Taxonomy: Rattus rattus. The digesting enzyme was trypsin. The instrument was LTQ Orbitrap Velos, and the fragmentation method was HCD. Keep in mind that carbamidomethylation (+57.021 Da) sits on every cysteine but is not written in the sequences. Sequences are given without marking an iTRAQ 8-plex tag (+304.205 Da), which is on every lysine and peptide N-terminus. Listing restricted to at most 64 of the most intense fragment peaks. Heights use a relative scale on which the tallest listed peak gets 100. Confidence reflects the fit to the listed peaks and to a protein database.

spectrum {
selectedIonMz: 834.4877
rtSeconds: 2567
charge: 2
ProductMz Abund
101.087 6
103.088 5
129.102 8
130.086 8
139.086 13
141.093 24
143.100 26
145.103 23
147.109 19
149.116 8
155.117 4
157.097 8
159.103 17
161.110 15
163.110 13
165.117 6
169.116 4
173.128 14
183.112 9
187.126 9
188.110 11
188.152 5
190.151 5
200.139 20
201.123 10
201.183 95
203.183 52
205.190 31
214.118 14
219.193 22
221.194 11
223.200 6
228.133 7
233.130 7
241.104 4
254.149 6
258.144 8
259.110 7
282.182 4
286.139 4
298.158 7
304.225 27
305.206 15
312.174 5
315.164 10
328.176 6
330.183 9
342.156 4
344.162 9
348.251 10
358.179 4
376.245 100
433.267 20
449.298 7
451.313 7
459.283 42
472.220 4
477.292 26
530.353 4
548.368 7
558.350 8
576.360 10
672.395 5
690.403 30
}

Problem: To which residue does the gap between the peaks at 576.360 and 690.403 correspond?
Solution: A difference of 114.043 is observed; it matches asparagine (N), residue mass 114.043.

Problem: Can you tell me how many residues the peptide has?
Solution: Residues: 10.

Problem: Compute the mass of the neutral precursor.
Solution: Evaluating 2 × (m/z − 1.00728) gives 1666.961 Da.

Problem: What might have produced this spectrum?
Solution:
  ATVNLLGDEK | confident

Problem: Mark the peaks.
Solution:
  451.31 y1+
  376.25 b1+
  477.29 b2+
  576.36 b3+
  690.40 b4+
  459.28 b2-H2O+
  558.35 b3-H2O+
  672.40 b4-H2O+
  348.25 a1+
  449.30 a2+
  548.37 a3+
  286.14 internal LGD
  315.16 internal TVN
  305.21 intact tag

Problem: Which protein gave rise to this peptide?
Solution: Receptor expression-enhancing protein 5 (Reep5, B2RZ37, Rattus norvegicus), residues 177 to 186; the same sequence is also encoded elsewhere (other genes: 1).

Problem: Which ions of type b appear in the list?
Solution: b1, b2, b3 and b4.

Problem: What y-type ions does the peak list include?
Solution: y1.